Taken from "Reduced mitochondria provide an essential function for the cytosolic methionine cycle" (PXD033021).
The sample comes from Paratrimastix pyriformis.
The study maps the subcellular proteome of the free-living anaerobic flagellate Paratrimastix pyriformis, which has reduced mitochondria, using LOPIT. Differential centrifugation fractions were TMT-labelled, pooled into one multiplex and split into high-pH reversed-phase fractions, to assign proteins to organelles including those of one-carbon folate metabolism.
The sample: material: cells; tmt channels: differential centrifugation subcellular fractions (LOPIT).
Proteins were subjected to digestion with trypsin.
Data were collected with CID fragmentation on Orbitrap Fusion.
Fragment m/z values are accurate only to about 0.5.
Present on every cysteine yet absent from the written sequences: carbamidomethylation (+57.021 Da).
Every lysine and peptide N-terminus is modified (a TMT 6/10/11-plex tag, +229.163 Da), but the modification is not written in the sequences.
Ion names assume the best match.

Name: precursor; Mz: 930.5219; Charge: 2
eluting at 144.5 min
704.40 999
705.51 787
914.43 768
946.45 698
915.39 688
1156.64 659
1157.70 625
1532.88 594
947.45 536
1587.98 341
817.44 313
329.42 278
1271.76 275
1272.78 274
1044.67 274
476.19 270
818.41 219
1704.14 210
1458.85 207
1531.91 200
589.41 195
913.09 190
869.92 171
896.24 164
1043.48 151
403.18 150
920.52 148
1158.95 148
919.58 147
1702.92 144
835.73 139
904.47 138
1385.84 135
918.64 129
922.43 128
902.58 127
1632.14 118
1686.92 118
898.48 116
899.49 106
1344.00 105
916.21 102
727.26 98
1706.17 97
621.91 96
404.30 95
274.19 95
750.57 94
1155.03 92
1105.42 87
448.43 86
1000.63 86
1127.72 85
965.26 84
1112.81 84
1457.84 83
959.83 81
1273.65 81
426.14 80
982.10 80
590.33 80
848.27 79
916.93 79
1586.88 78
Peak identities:
274.19	y2
403.18	y3
914.43	y8
1043.48	y9
1156.64	y10
1271.76	y11
1531.91	y13
476.19	b2
589.41	b3
704.40	b4
946.45	b6
1457.84	b11
1586.88	b12
448.43	a2
817.44	y7 or b5
590.33	b3 isotope
947.45	b6 isotope
1272.78	y11 isotope
Rank 1: VFLDLEPTVVDEVR
Posterior probability: 99%
Mass error: +2.6 ppm
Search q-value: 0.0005
From protein: Tubulin alpha chain (PAPYR_3322, A0ABQ8UMB2)
Precursor neutral mass: 1859.029 Da
Termini: one end was not made by the enzyme
Residues the ladder does not order: P7-D11, V13-R14